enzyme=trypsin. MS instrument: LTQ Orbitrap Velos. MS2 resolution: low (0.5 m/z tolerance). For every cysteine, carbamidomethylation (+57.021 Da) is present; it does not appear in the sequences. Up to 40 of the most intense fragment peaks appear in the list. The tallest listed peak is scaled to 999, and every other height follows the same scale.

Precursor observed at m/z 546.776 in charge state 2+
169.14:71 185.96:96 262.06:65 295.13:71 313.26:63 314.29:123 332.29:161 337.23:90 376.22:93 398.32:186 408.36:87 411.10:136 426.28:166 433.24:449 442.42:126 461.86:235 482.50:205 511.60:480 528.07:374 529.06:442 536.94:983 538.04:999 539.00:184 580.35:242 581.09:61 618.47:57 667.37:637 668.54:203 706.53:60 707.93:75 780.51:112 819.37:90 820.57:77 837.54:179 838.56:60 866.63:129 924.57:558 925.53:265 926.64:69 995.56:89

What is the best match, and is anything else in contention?
PASGLSFGNSR
Confidence in the match: almost certain

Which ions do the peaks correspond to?
169.14  b2
262.06  y2
295.13  b4-H2O
313.26  b4
376.22  y3
398.32  a5
408.36  b5-H2O
426.28  b5
433.24  y4
538.04  p-H2O++
580.35  y5
667.37  y6
668.54  y6 isotope
780.51  y7
819.37  y8-H2O
837.54  y8
838.56  y8 isotope
924.57  y9
925.53  y9 isotope
995.56  y10